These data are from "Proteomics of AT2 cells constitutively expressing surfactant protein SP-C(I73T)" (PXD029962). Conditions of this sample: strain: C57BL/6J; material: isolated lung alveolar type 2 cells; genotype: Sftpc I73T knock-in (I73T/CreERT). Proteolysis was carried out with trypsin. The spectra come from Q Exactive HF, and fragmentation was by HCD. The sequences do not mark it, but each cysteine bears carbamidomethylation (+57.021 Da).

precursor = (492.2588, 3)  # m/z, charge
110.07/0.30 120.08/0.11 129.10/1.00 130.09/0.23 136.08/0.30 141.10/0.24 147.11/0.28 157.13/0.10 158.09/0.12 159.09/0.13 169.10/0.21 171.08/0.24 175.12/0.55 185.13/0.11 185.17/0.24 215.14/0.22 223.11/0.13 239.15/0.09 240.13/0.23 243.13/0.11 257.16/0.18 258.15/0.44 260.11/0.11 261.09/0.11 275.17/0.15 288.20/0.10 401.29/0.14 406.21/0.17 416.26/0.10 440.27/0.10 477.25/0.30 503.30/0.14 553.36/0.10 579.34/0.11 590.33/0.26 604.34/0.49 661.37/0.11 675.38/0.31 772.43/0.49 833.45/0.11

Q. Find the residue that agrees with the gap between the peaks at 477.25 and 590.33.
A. The difference is 113.08, which corresponds to leucine or isoleucine (L/I), residue mass 113.08.

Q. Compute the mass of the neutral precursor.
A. It is 1473.755 Da, since (m/z − 1.00728) × 3 gives that value.

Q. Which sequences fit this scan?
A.
1) LEKAENEALAMQK [0.99]

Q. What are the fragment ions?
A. 129.10 y1-H2O, 130.09 y1-NH3, 147.11 y1, 215.14 a2, 243.13 b2, 257.16 y2-H2O, 258.15 y2-NH3, 275.17 y2, 406.21 y3, 477.25 y4, 590.33 y5, 661.37 y6

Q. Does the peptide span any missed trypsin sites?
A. Yes; the enzyme missed 1, after K3.